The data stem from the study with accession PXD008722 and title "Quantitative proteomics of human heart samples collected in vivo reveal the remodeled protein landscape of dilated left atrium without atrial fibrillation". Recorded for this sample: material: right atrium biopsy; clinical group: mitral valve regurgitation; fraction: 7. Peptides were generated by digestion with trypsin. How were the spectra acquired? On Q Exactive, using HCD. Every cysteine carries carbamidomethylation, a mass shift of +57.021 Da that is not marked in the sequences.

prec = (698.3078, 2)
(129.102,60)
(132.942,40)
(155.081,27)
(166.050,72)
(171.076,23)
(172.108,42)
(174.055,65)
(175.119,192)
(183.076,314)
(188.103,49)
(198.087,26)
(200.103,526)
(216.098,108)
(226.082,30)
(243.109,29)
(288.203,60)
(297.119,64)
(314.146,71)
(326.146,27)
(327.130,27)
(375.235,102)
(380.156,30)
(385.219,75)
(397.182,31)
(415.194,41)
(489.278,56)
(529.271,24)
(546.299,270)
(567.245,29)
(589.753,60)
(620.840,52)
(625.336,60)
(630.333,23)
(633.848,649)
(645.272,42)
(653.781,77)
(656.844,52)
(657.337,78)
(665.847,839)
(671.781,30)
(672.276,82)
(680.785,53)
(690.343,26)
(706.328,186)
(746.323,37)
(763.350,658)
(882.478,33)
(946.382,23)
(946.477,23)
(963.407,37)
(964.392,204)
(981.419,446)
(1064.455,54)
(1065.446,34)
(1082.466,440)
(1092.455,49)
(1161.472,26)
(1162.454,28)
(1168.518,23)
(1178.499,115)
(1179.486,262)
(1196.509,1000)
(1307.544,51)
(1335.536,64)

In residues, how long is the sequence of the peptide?
Peptide length = 12 residues.

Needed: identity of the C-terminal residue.
It is arginine (R).

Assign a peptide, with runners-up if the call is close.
{"AQNTW(+31.99)GCGNSLR": "fairly high"}

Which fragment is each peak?
a2: 172.11
y1: 175.12
b2-NH3: 183.08
int(NT-CO): 188.10
int(NT-H2O): 198.09
b2: 200.10
int(NT): 216.10
int(QN): 243.11
y2: 288.20
b3-NH3: 297.12
b3: 314.15
y3: 375.24
b4-H2O: 397.18
b4: 415.19
y4: 489.28
y5-NH3: 529.27
y5: 546.30
y10-H2O^2+: 589.75
y11-H2O^2+: 653.78
b6-H2O: 672.28
y6: 706.33
y7-NH3: 746.32
y7: 763.35
y8-H2O: 963.41
y8-NH3: 964.39
y8: 981.42
y9-H2O: 1064.46
y9-NH3: 1065.45
y9: 1082.47
y10-H2O: 1178.50
y10-NH3: 1179.49
y10: 1196.51
y11-NH3: 1307.54

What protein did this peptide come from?
Prelamin-A/C (LMNA, P02545), residues 516 to 527.

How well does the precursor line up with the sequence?
The theoretical value, m/z 698.3071, yields a relative error of +1.0 ppm.

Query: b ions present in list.
b2, b3 and b4.